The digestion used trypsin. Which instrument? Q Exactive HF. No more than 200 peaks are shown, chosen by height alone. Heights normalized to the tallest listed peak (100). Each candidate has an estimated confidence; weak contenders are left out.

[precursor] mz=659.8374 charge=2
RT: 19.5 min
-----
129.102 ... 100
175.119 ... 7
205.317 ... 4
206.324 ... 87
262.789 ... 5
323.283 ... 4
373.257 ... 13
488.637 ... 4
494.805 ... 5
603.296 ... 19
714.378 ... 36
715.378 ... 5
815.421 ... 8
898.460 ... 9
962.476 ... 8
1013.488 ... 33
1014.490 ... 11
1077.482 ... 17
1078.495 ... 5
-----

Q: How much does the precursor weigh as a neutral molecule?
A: A neutral mass of 1317.660 Da follows from (m/z − 1.00728) × 2.

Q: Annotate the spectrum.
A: 714.38 (y6); 1013.49 (y9-64); 603.30 (y10^2); 1077.48 (y9); 373.26 (y3); 1014.49 (y9-64 isotope); 898.46 (y8-64); 815.42 (y7); 962.48 (y8); 175.12 (y1); 715.38 (y6 isotope)

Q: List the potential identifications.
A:
#1 LKDM[+15.9949]TPEDVVR (0.99)

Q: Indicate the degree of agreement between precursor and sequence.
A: Theoretical m/z = 659.8372, thus error = +0.3 ppm.